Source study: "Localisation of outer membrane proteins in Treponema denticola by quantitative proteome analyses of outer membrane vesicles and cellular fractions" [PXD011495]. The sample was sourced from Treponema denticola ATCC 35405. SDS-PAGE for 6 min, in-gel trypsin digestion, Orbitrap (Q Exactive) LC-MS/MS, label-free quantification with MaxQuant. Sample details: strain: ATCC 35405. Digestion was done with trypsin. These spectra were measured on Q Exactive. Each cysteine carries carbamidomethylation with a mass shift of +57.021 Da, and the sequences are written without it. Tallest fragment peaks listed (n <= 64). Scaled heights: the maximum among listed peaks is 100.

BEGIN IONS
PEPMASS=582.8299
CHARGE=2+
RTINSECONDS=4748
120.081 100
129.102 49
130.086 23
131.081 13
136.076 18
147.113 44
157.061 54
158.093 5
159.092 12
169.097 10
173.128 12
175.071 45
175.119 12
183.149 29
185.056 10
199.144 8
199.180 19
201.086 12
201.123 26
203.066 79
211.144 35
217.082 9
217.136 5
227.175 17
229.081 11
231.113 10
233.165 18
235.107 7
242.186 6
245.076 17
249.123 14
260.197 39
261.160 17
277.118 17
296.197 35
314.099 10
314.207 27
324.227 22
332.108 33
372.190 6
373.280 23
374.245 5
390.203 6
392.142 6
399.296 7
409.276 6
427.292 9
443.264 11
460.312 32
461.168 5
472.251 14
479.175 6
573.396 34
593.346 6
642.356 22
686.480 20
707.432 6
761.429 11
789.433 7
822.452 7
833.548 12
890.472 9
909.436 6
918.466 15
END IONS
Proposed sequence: SDEFILSLLK (almost certain)
Formula: C54H89N11O17
Theoretical neutral mass: 1163.6438 Da
Explained intensity: 68%
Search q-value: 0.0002
From protein: ABC transporter, ATP-binding protein (TDE_0952, Q73P47)
Protein positions: 412-421
Annotation: imm. F = 120.081, b2 = 203.066, y1-H2O = 129.102, a2 = 175.071, y1 = 147.113, y2 = 260.197, internal ILS-H2O = 296.197, y5 = 573.396, b3 = 332.108, y4 = 460.312, internal ILS = 314.207, internal LS = 201.123, y1-NH3 = 130.086, y3 = 373.280, y6 = 686.480, internal IL-CO = 199.180, internal FI-CO = 233.165, internal IL = 227.175, internal DE = 245.076, internal FI = 261.160, internal EF = 277.118, internal EF-CO = 249.123, y7 = 833.548, internal LS-CO = 173.128, b3-H2O = 314.099, b2-H2O = 185.056, internal DE-CO = 217.082, internal ILSL = 427.292, y2-H2O = 242.186, internal EFI = 390.203, internal EFI-H2O = 372.190, internal DEF = 392.142, b4 = 479.175, internal FIL = 374.245, b4-H2O = 461.168